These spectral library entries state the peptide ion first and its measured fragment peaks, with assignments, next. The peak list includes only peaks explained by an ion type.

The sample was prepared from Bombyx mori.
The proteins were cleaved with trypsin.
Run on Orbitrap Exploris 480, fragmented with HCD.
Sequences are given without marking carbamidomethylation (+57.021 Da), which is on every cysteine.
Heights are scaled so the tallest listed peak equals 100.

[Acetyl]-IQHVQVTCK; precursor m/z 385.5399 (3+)
(128.108, 100) a1+
(129.102, 20) y1-H2O+
(130.087, 10) y1-NH3+
(133.044, 13) imm(C(cam))
(147.114, 16) y1+
(156.103, 18) b1+
(173.130, 37) VT-CO internal
(183.115, 5) VT-H2O internal
(201.125, 5) VT internal
(228.137, 5) VQ internal
(256.168, 5) a2+
(262.088, 8) TC internal
(266.155, 9) b2-H2O+
(284.162, 10) b2+
(289.135, 4) y2-H2O+
(307.146, 28) y2+
(365.196, 7) QHV internal
(403.212, 4) b3-H2O+
(408.195, 26) y3+
(421.221, 15) b3+
(436.226, 4) y7++
(491.253, 5) y8-H2O++
(507.264, 17) y4+
(520.291, 5) b4+
(618.298, 17) y5-NH3+
(635.320, 9) y5+
(648.353, 6) b5+
(734.394, 11) y6+
Assignment confidence: highly likely, 90%

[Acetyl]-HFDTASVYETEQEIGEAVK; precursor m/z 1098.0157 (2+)
(152.083, 100) a1+
(180.078, 21) b1+
(187.072, 9) GE internal
(246.183, 27) y2+
(258.111, 29) EQ internal
(299.153, 27) a2+
(309.136, 38) b2-H2O+
(317.220, 37) y3+
(327.148, 68) b2+
(424.166, 24) b3-H2O+
(442.175, 48) b3+
(446.265, 12) y4+
(488.202, 10) ETEQ internal
(503.286, 75) y5+
(525.212, 28) b4-H2O+
(543.225, 21) b4+
(596.249, 34) b5-H2O+
(614.260, 35) b5+
(616.370, 37) y6+
(683.284, 43) b6-H2O+
(701.293, 31) b6+
(745.419, 20) y7+
(772.368, 11) a7+
(782.351, 67) b7-H2O+
(790.332, 14) b13++
(800.362, 42) b7+
(856.449, 9) y8-NH3+
(873.476, 17) y8+
(945.412, 9) b8-H2O+
(963.429, 35) b8+
(1002.521, 16) y9+
(1089.020, 44) parent-H2O++
(1089.509, 38) parent-NH3++
(1092.469, 47) b9+
(1103.564, 27) y10+
(1175.514, 13) b10-H2O+
(1193.518, 16) b10+
(1232.603, 28) y11+
(1304.551, 11) b11-H2O+
(1322.563, 26) b11+
(1395.675, 75) y12+
(1450.621, 17) b12+
(1561.652, 11) b13-H2O+
(1579.665, 35) b13+
(1581.774, 42) y14+
(1652.814, 23) y15+
(1692.755, 18) b14+
(1753.877, 21) y16+
(1868.890, 48) y17+
(1878.827, 13) b16+
(1949.853, 9) b17+
(2015.970, 19) y18+
Assignment confidence: highly likely, 85%

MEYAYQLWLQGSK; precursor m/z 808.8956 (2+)
(159.093, 11) imm(W)
(207.114, 16) YA-CO internal
(233.097, 53) a2+
(234.146, 7) y2+
(235.110, 17) YA internal
(242.152, 7) QL internal
(261.092, 100) b2+
(272.177, 5) LW-CO internal
(273.121, 3) QGS internal
(291.168, 25) y3+
(292.132, 15) YQ internal
(300.173, 10) LW internal
(346.141, 4) EYA-H2O internal
(363.169, 9) AYQ internal
(364.153, 8) EYA internal
(398.173, 5) YAY internal
(401.218, 10) y4-H2O+
(402.203, 17) y4-NH3+
(405.216, 8) YQL internal
(406.145, 2) b3-H2O+
(419.228, 26) y4+
(424.156, 35) b3+
(428.232, 8) QLW internal
(467.198, 4) a4+
(476.255, 6) AYQL internal
(495.194, 10) b4+
(526.231, 3) YAYQ internal
(532.313, 35) y5+
(541.318, 3) QLWL internal
(591.296, 4) YQLW internal
(701.374, 3) y6-NH3+
(718.394, 38) y6+
(831.479, 32) y7+
(942.514, 15) y8-NH3+
(959.539, 19) y8+
(1105.582, 3) y9-NH3+
(1122.602, 28) y9+
(1176.620, 3) y10-NH3+
(1193.641, 18) y10+
(1356.710, 11) y11+
Assignment confidence: almost certain, 99%

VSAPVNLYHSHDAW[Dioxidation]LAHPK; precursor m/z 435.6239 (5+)
(159.114, 19) a2+
(169.099, 26) b2-H2O+
(187.109, 13) b2+
(226.157, 21) y2-H2O+
(240.137, 19) b3-H2O+
(244.167, 100) y2+
(258.147, 4) b3+
(311.173, 21) PVN internal
(322.191, 7) LAH internal
(327.207, 5) a4+
(355.201, 10) b4+
(363.217, 4) y3-H2O+
(381.230, 13) y3+
(452.263, 18) y4+
(565.349, 15) y5+
(665.823, 8) y11++
(666.327, 8) y11++ isotope
(747.362, 6) y12++
(783.418, 9) y6+
(851.909, 5) y14-H2O++
(854.452, 7) y7+
(969.492, 11) y8+
(1106.538, 6) y9+
(1193.585, 8) y10+
Assignment confidence: highly likely, 90%